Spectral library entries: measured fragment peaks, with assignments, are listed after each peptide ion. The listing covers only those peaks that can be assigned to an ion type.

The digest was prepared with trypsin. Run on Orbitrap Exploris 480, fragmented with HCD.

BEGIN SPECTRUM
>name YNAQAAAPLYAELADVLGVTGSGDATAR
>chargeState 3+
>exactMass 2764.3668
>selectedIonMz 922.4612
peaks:
136.0759/21 imm(Y)
175.1187/10 y1
201.0873/6 internal AE
201.1234/6 internal VT
246.1553/6 y2
278.1131/10 b2
300.1552/6 internal LAD
349.1505/11 b3
353.2183/11 internal AAPL
418.2425/8 y4
533.2626/6 y5
548.2474/10 b5
574.2826/13 internal PLYAE
590.2842/19 y6
602.2537/10 b6-NH3
619.2834/23 b6
673.2836/21 b7-NH3
677.3192/24 y7
687.3649/7 internal PLYAEL
690.3190/33 b7
734.3383/66 y8
835.3871/58 y9
900.4639/14 b9
934.4597/19 y10
991.4781/100 y11
1063.5150/12 b10
1104.5658/38 y12
1263.5950/17 b12
1318.6599/17 y14
1562.7427/8 b15
END SPECTRUM
Est. probability: 0.99